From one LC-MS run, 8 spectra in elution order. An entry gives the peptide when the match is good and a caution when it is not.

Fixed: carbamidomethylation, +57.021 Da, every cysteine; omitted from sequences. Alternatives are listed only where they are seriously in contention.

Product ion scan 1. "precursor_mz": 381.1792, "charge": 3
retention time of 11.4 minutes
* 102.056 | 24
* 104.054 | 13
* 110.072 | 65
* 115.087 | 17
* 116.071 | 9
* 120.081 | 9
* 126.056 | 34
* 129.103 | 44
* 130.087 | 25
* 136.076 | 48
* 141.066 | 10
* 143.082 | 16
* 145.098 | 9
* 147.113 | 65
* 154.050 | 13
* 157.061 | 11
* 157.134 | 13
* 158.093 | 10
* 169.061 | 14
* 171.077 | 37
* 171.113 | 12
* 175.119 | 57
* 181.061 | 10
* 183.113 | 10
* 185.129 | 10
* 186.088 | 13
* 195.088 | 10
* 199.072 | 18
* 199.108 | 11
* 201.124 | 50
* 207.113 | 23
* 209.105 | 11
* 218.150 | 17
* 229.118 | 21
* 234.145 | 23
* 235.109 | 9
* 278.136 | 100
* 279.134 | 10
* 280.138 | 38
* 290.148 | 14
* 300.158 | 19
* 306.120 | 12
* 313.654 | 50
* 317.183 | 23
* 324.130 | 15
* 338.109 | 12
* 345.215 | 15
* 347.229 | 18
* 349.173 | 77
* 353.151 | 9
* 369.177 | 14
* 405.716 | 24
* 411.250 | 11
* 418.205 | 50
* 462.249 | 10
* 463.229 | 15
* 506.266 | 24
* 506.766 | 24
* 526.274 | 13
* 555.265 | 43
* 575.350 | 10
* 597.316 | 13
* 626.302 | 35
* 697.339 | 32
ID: ESDLAAHQDR
Match probability: 99%
Bond coverage: 8 of 9
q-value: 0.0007
Peak identities: 175.119 y(1), 290.148 y(2), 418.205 y(3), 555.265 y(4), 278.136 y(4)^2, 626.302 y(5), 313.654 y(5)^2, 697.339 y(6), 349.173 y(6)^2, 405.716 y(7)^2, 463.229 y(8)^2, 158.093 y(1)-NH3, 199.072 b(2)-H2O, 102.056 a(1), 115.087 internal-AA-CO, 143.082 internal-AA, 157.134 internal-LA-CO, 185.129 internal-LA, 201.124 internal-DL-CO, 209.105 internal-AH, 229.118 internal-DL, 280.138 internal-AAH, 300.158 internal-DLA, 110.072 imm. H

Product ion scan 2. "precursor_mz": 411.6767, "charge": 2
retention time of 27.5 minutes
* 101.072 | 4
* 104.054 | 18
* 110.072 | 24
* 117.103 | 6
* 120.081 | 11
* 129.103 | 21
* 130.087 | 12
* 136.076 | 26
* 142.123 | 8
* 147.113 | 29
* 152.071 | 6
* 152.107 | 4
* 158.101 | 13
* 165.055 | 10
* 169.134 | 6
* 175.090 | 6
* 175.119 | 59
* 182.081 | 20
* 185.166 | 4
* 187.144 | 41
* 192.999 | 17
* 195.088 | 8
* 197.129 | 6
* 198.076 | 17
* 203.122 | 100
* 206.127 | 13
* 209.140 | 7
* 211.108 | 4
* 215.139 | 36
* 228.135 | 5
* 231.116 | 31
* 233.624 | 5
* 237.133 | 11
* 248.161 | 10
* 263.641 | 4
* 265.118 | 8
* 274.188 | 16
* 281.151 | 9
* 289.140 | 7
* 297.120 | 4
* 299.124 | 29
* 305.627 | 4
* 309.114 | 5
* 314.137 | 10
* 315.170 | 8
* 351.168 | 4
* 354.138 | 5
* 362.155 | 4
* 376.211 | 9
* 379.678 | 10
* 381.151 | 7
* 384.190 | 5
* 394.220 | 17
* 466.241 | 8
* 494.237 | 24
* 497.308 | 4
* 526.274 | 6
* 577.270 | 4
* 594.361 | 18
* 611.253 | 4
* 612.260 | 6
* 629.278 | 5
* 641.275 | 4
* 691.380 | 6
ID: GHEGIM[Oxidation]Y
Match probability: 45%
Peak identities: 182.081 y(1), 195.088 b(2), 381.151 b(4), 494.237 b(5), 641.275 b(6), 265.118 y(2)-CH4SO, 577.270 b(6)-CH4SO, 466.241 a(5), 379.678 parent-CH4SO^2, 104.054 imm. M, 110.072 imm. H, 136.076 imm. Y

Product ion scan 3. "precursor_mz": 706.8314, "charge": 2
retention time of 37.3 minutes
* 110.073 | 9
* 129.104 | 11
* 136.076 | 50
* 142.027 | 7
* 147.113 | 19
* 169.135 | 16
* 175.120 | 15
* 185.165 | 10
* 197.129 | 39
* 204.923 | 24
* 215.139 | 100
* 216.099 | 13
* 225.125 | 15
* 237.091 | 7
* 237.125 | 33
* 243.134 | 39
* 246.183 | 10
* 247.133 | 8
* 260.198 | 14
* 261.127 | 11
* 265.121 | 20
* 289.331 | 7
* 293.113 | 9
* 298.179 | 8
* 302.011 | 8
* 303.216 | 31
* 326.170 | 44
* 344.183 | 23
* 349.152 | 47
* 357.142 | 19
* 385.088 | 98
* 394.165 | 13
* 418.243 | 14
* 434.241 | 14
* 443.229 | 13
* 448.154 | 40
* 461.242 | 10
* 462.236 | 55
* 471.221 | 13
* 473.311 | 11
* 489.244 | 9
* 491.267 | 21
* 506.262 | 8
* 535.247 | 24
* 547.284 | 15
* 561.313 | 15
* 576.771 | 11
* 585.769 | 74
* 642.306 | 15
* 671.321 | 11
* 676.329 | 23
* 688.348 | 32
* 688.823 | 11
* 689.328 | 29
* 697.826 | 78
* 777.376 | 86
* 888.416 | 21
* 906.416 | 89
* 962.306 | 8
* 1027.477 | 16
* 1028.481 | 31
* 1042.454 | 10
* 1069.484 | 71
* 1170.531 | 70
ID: ELTYQ[Deamidated]TEEDRK
Match probability: 99%
Bond coverage: 10 of 10
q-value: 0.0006
Peak identities: 147.113 y(1), 303.216 y(2), 418.243 y(3), 547.284 y(4), 676.329 y(5), 777.376 y(6), 906.416 y(7), 1069.484 y(8), 535.247 y(8)^2, 1170.531 y(9), 585.769 y(9)^2, 642.306 y(10)^2, 243.134 b(2), 344.183 b(3), 129.104 y(1)-H2O, 888.416 y(7)-H2O, 576.771 y(9)-H2O^2, 225.125 b(2)-H2O, 326.170 b(3)-H2O, 215.139 a(2), 697.826 parent-H2O^2, 237.125 internal-TY-CO, 265.121 internal-TY, 293.113 internal-YQ[Deamidated], 394.165 internal-TYQ[Deamidated], 136.076 imm. Y

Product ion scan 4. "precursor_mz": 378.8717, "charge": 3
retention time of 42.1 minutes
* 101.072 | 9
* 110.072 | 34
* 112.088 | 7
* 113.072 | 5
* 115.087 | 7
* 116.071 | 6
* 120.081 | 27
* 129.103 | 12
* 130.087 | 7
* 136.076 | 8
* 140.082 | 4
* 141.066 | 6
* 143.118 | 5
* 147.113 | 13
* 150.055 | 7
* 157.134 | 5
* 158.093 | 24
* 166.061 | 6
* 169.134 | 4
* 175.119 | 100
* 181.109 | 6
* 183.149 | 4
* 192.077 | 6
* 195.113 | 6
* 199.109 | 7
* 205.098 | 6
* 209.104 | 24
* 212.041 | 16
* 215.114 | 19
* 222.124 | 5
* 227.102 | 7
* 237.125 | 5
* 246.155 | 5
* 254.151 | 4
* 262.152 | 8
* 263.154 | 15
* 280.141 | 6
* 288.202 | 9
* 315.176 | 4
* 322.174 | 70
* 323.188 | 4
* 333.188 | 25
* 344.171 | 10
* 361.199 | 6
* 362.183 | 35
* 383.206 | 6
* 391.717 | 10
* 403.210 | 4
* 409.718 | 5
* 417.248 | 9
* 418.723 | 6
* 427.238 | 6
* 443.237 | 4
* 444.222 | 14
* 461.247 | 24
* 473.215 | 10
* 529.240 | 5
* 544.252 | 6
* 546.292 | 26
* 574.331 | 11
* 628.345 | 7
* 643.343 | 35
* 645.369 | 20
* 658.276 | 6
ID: N[Ammonia-loss]ALAHALQSAR
Match probability: 70%
Peak identities: 175.119 y(1), 246.155 y(2), 333.188 y(3), 461.247 y(4), 574.331 y(5), 645.369 y(6), 323.188 y(6)^2, 391.717 y(7)^2, 427.238 y(8)^2, 158.093 y(1)-NH3, 315.176 y(3)-H2O, 443.237 y(4)-H2O, 444.222 y(4)-NH3, 222.124 y(4)-H2O^2, 628.345 y(6)-NH3, 383.206 y(7)-NH3^2, 418.723 y(8)-NH3^2, 473.215 b(5)-NH3, 544.252 b(6)-NH3, 141.066 a(2), 254.151 a(3), 181.109 internal-AH-CO, 209.104 internal-AH, 280.141 internal-AHA, 101.072 imm. Q, 110.072 imm. H, 112.088 imm. R-NH3

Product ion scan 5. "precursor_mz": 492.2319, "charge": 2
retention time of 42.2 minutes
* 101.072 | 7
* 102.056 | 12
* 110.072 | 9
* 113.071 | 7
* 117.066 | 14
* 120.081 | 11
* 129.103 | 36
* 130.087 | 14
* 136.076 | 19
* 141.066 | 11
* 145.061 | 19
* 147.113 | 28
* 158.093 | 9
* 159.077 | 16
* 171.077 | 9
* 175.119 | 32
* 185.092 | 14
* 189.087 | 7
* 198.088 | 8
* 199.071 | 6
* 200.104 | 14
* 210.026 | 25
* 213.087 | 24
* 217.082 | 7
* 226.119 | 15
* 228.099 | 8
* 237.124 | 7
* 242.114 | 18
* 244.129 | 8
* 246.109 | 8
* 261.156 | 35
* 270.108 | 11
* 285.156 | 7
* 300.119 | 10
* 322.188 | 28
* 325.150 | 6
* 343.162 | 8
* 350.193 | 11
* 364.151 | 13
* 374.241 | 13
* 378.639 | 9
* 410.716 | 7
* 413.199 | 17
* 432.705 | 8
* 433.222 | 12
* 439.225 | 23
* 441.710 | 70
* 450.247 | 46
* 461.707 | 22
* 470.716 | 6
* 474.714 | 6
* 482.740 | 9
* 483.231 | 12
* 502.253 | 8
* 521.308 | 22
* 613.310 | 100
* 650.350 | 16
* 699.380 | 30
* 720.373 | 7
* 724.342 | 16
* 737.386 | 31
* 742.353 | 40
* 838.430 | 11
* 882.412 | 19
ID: TGT[Dehydrated]EYQFR
Match probability: 80%
Also possible: TGTE[Dehydrated]YQFR (confidence 10%)
Too few site-determining ions to place the modification firmly.
Peak identities for the first candidate: 175.119 y(1), 322.188 y(2), 450.247 y(3), 613.310 y(4), 742.353 y(5), 413.199 y(6)^2, 882.412 y(7), 441.710 y(7)^2, 159.077 b(2), 242.114 b(3), 158.093 y(1)-NH3, 433.222 y(3)-NH3, 724.342 y(5)-H2O, 432.705 y(7)-H2O^2, 141.066 b(2)-H2O, 483.231 parent-H2O^2, 185.092 internal-T[Dehydrated]E-CO, 213.087 internal-T[Dehydrated]E, 270.108 internal-GT[Dehydrated]E, 101.072 imm. Q, 102.056 imm. E, 120.081 imm. F, 136.076 imm. Y

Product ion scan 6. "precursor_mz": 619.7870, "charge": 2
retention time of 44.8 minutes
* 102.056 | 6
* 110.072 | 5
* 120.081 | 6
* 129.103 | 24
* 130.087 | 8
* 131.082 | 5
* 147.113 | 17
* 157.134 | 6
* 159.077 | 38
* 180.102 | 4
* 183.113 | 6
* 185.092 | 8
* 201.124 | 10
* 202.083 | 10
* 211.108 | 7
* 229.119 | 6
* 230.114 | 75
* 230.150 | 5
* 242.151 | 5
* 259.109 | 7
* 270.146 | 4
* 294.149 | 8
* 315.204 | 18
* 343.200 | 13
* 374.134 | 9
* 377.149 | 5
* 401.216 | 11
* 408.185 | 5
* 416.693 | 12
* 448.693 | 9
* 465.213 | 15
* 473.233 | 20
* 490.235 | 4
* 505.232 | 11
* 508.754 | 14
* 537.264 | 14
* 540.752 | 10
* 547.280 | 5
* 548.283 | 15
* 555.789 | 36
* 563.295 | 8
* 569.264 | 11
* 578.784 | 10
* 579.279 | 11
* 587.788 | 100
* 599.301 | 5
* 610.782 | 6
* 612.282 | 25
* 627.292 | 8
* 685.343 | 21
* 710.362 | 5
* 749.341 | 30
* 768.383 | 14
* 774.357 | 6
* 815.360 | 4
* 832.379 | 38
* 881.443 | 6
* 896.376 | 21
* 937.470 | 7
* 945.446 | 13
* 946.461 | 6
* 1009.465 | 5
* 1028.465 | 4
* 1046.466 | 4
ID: TGAIM[Oxidation]HYGNMK
Match probability: 95%
Bond coverage: 7 of 10
Peak identities: 147.113 y(1), 612.282 y(5), 749.341 y(6), 896.376 y(7), 448.693 y(7)^2, 1009.465 y(8), 505.232 y(8)^2, 540.752 y(9)^2, 569.264 y(10)^2, 159.077 b(2), 230.114 b(3), 343.200 b(4), 490.235 b(5), 627.292 b(6), 129.103 y(1)-H2O, 130.087 y(1)-NH3, 832.379 y(7)-CH4SO, 416.693 y(7)-CH4SO^2, 473.233 y(8)-CH4SO^2, 508.754 y(9)-CH4SO^2, 537.264 y(10)-CH4SO^2, 563.295 b(6)-CH4SO, 1028.465 b(10)-CH4SO, 131.082 a(2), 315.204 a(4), 599.301 a(6), 587.788 parent-CH4SO^2, 610.782 parent-H2O^2, 242.151 internal-GAI, 110.072 imm. H

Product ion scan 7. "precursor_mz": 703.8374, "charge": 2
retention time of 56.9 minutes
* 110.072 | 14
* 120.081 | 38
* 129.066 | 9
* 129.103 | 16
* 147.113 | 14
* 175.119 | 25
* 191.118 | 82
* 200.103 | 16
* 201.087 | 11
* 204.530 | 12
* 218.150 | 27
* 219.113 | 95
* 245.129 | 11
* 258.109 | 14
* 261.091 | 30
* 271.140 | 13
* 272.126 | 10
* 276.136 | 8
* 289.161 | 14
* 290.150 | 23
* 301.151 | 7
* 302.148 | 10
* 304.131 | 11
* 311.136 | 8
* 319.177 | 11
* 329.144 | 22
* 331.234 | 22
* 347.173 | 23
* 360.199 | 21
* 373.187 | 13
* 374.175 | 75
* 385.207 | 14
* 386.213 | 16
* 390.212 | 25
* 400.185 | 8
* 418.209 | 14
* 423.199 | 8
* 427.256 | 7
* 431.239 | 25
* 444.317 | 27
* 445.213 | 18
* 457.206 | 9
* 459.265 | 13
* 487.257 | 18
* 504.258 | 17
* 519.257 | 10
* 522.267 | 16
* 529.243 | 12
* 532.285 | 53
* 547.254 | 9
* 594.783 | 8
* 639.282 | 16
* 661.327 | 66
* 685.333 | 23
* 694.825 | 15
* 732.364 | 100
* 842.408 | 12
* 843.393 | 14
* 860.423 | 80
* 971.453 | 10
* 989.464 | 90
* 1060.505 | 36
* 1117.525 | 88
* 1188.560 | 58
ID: AFAGAEQAETAANR
Match probability: 99%
Bond coverage: 12 of 13
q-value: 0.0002
Peak identities: 175.119 y(1), 289.161 y(2), 360.199 y(3), 431.239 y(4), 532.285 y(5), 661.327 y(6), 732.364 y(7), 860.423 y(8), 989.464 y(9), 1060.505 y(10), 1117.525 y(11), 1188.560 y(12), 594.783 y(12)^2, 219.113 b(2), 290.150 b(3), 347.173 b(4), 418.209 b(5), 547.254 b(6), 842.408 y(8)-H2O, 843.393 y(8)-NH3, 971.453 y(9)-H2O, 529.243 b(6)-H2O, 191.118 a(2), 319.177 a(4), 390.212 a(5), 519.257 a(6), 694.825 parent-H2O^2, 129.066 internal-AG, 200.103 internal-QA, 201.087 internal-AE, 258.109 internal-EQ, 276.136 internal-FAG, 311.136 internal-AEQ-H2O, 329.144 internal-AEQ, 400.185 internal-AEQA, 120.081 imm. F

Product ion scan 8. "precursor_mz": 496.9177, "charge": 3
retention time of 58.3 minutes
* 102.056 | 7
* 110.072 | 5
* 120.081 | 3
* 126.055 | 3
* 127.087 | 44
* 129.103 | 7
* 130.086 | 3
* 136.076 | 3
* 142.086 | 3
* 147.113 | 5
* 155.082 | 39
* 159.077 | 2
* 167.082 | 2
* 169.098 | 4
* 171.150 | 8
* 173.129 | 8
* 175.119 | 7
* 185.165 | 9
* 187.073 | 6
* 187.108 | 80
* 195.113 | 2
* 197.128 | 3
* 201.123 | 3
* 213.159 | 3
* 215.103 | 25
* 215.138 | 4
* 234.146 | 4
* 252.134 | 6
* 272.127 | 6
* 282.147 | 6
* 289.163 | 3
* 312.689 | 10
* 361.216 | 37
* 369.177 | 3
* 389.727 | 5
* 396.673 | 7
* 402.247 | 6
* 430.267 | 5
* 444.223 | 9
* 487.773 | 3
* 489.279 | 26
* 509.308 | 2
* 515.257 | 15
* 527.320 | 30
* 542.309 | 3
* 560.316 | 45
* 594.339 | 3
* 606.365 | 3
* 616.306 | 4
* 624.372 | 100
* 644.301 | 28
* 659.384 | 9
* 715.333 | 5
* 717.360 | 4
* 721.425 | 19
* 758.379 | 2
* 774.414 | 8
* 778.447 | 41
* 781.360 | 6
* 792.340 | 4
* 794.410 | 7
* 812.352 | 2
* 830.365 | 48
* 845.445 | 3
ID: KAT[Formyl]DAEADVASLNR
Match probability: 80%
Peak identities: 175.119 y(1), 289.163 y(2), 402.247 y(3), 489.279 y(4), 560.316 y(5), 659.384 y(6), 774.414 y(7), 845.445 y(8), 715.333 b(7), 830.365 b(8), 542.309 y(5)-H2O, 812.352 b(8)-H2O, 272.127 internal-AEA, 102.056 imm. E

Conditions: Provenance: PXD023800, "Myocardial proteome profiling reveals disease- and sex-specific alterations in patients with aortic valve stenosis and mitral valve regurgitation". The origin of the sample is Homo sapiens. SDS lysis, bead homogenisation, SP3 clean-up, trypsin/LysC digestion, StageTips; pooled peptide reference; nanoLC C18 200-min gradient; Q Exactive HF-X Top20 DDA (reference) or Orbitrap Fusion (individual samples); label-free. The sample: run type: pooled QC; method: Q Exactive HF-X, label-free data-dependent acquisition, unfractionated. The protein sample was treated with trypsin for digestion. MS/MS fragmentation: HCD.